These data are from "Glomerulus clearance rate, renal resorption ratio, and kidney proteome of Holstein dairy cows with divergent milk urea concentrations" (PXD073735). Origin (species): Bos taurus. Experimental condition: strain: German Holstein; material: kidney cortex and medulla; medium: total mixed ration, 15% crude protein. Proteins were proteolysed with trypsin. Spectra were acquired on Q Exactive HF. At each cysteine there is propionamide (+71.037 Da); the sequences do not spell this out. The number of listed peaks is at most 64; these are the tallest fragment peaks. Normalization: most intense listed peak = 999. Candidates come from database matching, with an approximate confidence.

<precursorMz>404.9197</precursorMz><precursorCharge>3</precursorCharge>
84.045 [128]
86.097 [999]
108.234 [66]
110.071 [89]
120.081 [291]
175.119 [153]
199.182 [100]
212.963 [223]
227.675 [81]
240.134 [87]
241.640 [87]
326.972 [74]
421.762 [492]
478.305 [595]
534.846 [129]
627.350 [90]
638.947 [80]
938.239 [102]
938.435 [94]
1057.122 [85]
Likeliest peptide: GSLITSLLRPR
Estimated probability: 0.90
PTMs: none
Precursor error: +1.9 ppm
Matched intensity: 61%
Backbone bonds with an ion: 4 of 10
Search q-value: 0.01
Protein match: Tumor protein p53 inducible protein 3 (TP53I3, Q0VC75)
Protein positions: 259-269
Taxon: Bos taurus
Stretches of unproven order: G1-S2, T5-P10
Peaks accounted for: [(86.097, "imm(L/I)"), (175.119, "y1"), (240.134, "b3-H2O"), (421.762, "y7^2+"), (478.305, "y8^2+"), (534.846, "y9^2+")]